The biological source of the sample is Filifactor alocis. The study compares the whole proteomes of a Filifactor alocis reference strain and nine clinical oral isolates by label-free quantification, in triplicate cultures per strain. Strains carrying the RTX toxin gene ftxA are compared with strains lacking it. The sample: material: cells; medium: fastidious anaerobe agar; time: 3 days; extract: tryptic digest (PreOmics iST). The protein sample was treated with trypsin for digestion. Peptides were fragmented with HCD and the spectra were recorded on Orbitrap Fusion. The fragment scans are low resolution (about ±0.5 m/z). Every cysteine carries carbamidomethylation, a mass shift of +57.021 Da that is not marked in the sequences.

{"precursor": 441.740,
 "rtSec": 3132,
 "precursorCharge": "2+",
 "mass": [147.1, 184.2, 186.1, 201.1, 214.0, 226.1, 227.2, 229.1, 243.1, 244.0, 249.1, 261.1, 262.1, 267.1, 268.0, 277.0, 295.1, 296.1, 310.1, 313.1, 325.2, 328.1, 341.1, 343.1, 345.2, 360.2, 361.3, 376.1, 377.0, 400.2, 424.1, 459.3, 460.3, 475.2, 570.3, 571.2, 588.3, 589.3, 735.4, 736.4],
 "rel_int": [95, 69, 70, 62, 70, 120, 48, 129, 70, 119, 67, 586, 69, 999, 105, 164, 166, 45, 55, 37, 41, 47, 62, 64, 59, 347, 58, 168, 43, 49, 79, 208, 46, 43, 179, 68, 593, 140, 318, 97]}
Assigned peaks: y1 at 147.1; y2 at 261.1; y3 at 360.2; y4 at 459.3; y5 at 588.3; y6 at 735.4; b2 at 295.1; b3 at 424.1; y2-H2O at 243.1; y2-NH3 at 244.0; y3-NH3 at 343.1; y5-H2O at 570.3; b2-H2O at 277.0; a2 at 267.1; y3 isotope at 361.3; y4 isotope at 460.3; y5 isotope at 589.3
Interpretation: FFEVVNK
Conf.: 99%
Formula: C43H63N9O11
Calculated mass: 881.4647 Da
Intensity explained: 72%
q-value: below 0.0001
From protein: Pyrimidine-nucleoside phosphorylase (pyn, D6GQN5)
Organism: Filifactor alocis
Precursor neutral mass: 881.465 Da